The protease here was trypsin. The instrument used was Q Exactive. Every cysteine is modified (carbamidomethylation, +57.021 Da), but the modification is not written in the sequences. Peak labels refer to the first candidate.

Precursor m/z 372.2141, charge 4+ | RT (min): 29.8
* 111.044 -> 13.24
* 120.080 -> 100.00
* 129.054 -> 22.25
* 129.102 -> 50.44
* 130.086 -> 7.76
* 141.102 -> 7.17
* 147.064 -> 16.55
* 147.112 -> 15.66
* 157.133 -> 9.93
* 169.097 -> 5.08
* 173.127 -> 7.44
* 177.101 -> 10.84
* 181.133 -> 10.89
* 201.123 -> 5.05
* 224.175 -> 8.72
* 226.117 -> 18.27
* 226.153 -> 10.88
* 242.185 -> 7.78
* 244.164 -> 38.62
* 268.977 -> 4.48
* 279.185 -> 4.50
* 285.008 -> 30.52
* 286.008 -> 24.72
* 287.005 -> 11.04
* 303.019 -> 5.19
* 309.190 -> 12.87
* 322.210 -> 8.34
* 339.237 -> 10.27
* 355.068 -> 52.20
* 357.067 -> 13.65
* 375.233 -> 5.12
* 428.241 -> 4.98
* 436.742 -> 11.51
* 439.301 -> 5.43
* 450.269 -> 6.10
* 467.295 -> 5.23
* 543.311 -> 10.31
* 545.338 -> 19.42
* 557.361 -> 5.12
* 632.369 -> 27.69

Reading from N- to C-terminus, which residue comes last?
K (lysine).

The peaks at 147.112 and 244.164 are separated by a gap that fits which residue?
The step is 97.052; proline (P) has residue mass 97.053 and matches it.

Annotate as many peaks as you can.
147.112 (y1); 244.164 (y2); 543.311 (y5); 436.742 (y8²⁺); 242.185 (b2); 339.237 (b3); 467.295 (b5); 129.102 (y1-H2O); 130.086 (y1-NH3); 226.153 (y2-H2O); 224.175 (b2-H2O); 322.210 (b3-NH3); 450.269 (b5-NH3); 439.301 (a5); 226.117 (internal-PAG); 120.080 (immonium F)

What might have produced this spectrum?
KLPAGFSNKGEIPK
Confidence in the match: almost certain

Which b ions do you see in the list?
b2, b3 and b5.

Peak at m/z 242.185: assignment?
The ion b2 gives the peak at m/z 242.185; it corresponds to the first 2 residues (KL), charge 1+.

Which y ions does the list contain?
y1, y2, y5 and y8.

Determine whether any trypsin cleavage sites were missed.
Yes; the enzyme missed 2, after K1 and K9.